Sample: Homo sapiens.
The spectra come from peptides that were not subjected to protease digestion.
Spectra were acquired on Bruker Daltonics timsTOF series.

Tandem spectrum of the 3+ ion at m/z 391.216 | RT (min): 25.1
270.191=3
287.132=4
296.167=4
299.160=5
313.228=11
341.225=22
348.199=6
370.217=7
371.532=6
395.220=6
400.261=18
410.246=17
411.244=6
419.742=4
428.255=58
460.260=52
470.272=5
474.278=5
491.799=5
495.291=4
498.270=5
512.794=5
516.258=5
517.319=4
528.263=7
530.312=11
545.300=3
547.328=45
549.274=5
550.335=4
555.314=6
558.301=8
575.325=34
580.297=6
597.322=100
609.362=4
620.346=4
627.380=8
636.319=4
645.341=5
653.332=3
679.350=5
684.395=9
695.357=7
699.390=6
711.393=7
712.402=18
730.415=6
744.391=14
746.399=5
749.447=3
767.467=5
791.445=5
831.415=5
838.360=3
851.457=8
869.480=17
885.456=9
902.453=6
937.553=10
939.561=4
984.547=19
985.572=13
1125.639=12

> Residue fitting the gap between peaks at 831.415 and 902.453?
A difference of 71.038 is observed; it matches alanine (A), residue mass 71.037.

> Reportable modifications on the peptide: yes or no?
None.

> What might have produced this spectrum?
RLASFHRVW
Assignment confidence: 0.99

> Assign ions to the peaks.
[(270.191, "b2"), (299.160, "y4(2+)"), (313.228, "a3"), (341.225, "b3"), (400.261, "a4"), (410.246, "b4-H2O"), (411.244, "b4-H2O isotope"), (428.255, "b4"), (460.260, "y3"), (528.263, "SFHR internal"), (547.328, "a5"), (558.301, "b5-NH3"), (575.325, "b5"), (580.297, "y4-NH3"), (597.322, "y4"), (695.357, "b6-NH3"), (744.391, "y5"), (831.415, "y6"), (851.457, "b7-NH3"), (902.453, "y7")]

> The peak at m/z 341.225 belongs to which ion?
m/z 341.225 is identified as b3, representing the first 3 residues (RLA), charge 1+.

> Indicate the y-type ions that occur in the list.
y3, y4, y5, y6 and y7.

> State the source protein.
Anaphase-promoting complex subunit 4 (ANAPC4, Q9UJX5), residues 48 to 56.

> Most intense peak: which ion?
Ion y4 is the peak at m/z 597.322: the last 4 residues (HRVW), charge 1+.